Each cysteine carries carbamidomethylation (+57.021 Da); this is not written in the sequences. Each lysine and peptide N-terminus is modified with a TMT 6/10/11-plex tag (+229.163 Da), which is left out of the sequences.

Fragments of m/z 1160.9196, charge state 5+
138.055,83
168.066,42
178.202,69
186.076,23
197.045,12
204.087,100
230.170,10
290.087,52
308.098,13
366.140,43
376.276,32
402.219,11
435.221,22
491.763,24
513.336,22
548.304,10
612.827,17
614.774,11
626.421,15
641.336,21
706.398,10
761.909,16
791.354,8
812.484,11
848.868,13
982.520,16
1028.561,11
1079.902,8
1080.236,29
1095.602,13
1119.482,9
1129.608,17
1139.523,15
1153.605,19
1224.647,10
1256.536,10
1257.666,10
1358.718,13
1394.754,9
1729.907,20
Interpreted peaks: -
Best match: unknown
Measured neutral mass: 5799.562 Da

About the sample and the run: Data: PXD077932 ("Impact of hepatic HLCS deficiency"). Species: Mus musculus. Enzyme used for proteolysis: trypsin. Data were collected with HCD fragmentation on Orbitrap Fusion Lumos.